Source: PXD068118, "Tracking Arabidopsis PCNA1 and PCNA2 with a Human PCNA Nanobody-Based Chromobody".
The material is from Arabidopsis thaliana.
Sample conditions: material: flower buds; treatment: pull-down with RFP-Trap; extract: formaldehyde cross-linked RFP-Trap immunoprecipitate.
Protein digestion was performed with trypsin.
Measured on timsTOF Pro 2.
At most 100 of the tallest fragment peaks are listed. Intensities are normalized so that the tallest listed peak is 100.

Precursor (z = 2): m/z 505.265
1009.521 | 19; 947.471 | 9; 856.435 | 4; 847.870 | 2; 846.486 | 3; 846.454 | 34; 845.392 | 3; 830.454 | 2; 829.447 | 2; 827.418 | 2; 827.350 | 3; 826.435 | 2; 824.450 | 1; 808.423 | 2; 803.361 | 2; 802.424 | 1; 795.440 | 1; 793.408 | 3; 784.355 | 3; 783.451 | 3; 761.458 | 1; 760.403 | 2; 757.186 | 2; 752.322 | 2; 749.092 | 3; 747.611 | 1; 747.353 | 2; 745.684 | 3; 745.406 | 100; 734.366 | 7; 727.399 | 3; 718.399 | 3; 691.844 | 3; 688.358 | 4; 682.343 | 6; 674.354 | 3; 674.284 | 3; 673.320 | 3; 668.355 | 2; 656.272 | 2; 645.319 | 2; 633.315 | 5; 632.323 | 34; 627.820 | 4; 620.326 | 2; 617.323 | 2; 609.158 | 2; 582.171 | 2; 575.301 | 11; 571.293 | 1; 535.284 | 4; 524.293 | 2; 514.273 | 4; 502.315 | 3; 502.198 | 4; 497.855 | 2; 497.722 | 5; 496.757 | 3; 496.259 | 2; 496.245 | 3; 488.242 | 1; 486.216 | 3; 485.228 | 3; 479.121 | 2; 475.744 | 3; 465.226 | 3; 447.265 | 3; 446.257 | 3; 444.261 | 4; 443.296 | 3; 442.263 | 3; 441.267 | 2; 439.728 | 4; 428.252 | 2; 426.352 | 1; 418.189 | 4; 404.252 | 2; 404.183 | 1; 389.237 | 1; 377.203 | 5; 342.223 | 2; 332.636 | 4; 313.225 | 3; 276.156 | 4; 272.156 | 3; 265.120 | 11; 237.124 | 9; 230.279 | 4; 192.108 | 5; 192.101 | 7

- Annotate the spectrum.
  276.156 [y2]; 389.237 [y3]; 446.257 [y4]; 575.301 [y5]; 632.323 [y6]; 745.406 [y7]; 846.454 [y8]; 265.120 [b2]; 734.366 [b7]; 428.252 [y4-H2O]; 727.399 [y7-H2O]; 845.392 [b8-H2O]; 237.124 [a2]; 496.259 [prec-H2O(2+)]; 1009.521 [prec]

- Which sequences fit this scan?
  YTLGEGLEK
Assignment confidence: almost certain

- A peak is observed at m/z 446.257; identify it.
  Ion y4 is the peak at m/z 446.257: the last 4 residues (GLEK), charge 1+.

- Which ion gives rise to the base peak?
  Identity of m/z 745.406: y7 - the last 7 residues (LGEGLEK), charge 1+.

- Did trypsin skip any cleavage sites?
  No, none.

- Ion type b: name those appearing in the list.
  b2 and b7.